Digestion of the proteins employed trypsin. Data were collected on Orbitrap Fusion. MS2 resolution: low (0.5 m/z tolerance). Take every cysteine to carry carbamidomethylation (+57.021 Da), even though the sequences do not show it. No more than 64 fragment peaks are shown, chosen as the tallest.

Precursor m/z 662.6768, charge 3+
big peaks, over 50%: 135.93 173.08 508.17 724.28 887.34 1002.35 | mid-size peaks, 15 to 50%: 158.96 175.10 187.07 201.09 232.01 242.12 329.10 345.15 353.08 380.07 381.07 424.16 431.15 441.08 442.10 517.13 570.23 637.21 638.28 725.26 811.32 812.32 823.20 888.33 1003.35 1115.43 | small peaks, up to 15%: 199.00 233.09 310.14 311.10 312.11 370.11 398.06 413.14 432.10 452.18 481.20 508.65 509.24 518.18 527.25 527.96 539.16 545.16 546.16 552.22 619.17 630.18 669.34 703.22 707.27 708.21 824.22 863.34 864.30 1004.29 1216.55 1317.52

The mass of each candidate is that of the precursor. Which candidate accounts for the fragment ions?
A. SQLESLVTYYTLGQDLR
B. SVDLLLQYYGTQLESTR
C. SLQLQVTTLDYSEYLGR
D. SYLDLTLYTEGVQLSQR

It's C: SLQLQVTTLDYSEYLGR. The counts of b and y ions that match are 3 for A, 3 for B, 17 for C and 3 for D.

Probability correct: 99%
Assignments:
724.28	y6
508.17	y4
887.34	y7
1002.35	y8
135.93	Imm-Y
173.08	a2
637.21	y5
1003.35	y8 isotope
329.10	b3
888.33	y7 isotope
175.10	y1
1115.43	y9
725.26	y6 isotope
201.09	b2
570.23	b5
442.10	b4
232.01	y2
345.15	y3
424.16	b4-H2O
707.27	y6-NH3
669.34	b6
1317.52	y11
312.11	b3-NH3
552.22	b5-H2O
1216.55	y10